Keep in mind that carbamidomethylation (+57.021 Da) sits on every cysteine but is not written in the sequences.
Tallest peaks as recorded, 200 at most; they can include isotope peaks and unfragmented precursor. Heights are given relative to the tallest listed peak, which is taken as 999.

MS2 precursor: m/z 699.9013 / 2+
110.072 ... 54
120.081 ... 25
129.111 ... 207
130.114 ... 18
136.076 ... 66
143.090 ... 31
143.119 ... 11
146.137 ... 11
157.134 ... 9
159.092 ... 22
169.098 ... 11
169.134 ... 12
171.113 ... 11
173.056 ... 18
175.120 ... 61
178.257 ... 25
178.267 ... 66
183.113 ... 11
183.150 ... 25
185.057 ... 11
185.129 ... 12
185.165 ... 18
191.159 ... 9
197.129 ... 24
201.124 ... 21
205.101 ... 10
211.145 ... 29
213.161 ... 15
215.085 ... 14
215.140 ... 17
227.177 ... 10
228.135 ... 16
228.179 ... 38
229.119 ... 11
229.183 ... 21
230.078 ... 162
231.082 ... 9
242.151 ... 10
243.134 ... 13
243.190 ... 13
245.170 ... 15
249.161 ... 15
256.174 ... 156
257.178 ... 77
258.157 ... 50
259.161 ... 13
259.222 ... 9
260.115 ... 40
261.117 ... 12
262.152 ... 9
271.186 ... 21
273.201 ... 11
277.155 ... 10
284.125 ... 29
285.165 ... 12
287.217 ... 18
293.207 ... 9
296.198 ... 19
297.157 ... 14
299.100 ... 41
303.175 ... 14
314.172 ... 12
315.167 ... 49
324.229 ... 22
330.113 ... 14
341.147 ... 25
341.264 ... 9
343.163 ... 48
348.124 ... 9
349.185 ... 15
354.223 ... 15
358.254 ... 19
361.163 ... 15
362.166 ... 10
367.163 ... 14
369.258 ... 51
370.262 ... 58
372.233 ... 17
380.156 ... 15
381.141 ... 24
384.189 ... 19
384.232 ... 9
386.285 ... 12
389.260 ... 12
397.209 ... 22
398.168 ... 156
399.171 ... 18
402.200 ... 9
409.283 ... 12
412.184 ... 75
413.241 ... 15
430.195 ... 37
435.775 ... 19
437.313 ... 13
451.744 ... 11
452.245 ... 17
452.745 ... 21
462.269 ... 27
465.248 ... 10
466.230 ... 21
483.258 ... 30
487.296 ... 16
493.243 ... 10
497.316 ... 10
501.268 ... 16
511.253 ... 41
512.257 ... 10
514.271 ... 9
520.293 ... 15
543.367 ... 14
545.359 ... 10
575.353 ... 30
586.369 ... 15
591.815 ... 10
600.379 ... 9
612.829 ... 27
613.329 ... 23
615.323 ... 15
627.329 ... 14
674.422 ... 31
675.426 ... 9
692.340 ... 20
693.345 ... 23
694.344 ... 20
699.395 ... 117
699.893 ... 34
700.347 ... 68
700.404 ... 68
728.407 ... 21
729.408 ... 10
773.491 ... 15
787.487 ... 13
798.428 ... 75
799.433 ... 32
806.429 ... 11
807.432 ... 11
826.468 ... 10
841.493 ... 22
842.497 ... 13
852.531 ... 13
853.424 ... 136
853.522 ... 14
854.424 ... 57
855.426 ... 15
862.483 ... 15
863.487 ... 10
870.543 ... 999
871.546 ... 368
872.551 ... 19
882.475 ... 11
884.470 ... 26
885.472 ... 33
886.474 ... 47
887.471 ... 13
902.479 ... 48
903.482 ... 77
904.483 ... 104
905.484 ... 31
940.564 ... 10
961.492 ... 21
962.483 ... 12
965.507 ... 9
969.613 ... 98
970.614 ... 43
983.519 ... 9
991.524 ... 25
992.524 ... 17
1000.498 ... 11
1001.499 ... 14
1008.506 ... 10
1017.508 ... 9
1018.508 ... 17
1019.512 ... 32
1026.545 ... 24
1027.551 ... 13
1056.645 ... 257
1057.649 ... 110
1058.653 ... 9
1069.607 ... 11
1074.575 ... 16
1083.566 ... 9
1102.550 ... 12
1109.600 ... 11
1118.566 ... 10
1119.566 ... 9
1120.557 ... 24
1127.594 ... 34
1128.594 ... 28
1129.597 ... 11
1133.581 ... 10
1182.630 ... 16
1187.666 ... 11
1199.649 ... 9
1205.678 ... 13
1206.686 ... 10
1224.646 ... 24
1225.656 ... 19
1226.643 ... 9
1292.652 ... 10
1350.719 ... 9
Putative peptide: DGGLSVPVVILSSR
Reliability: very high
Formula: C61H107N17O20; Theoretical neutral mass: 1397.7878 Da; Precursor mass error: +0.2 ppm; Matched intensity: 41%; Backbone bonds with an ion: 12 of 13; Source protein: Two-component response regulator protein (Probably regulates osmosensitive potassium channel) (kdpE, Q2K0Q1); Protein positions: 73-86; Measured neutral mass: 1397.788 Da
Annotated peaks: 143.119 int. GL-CO, 169.134 int. VP-CO, 171.113 int. GL, 173.056 b_2, 175.120 y_1, 183.113 int. LS-H2O, 185.165 int. VI-CO, 197.129 int. VP, 201.124 int. LS, 213.161 int. VI, 227.177 int. IL, 228.135 int. GGL, 230.078 b_3, 231.082 b_3 M+1, 262.152 y_2, 296.198 int. VPV, 315.167 a_4, 343.163 b_4, 349.185 y_3, 402.200 a_5, 409.283 int. PVVI, 412.184 b_5-H2O, 430.195 b_5, 435.775 y_8++, 462.269 y_4, 511.253 b_6-H2O, 512.257 b_6-H2O M+1, 575.353 y_5, 674.422 y_6, 675.426 y_6 M+1, 773.491 y_7, 852.531 y_8-H2O, 853.522 y_8-NH3, 870.543 y_8, 871.546 y_8 M+1, 872.551 y_8 M+2, 969.613 y_9, 970.614 y_9 M+1, 1056.645 y_10, 1057.649 y_10 M+1, 1058.653 y_10 M+2

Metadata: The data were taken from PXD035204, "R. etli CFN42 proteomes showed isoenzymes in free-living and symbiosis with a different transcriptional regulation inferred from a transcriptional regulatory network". Biological source: Rhizobium etli CFN 42. Enzymatic digestion was performed using trypsin. The peptide ions were fragmented by HCD; the mass spectrometer was LTQ.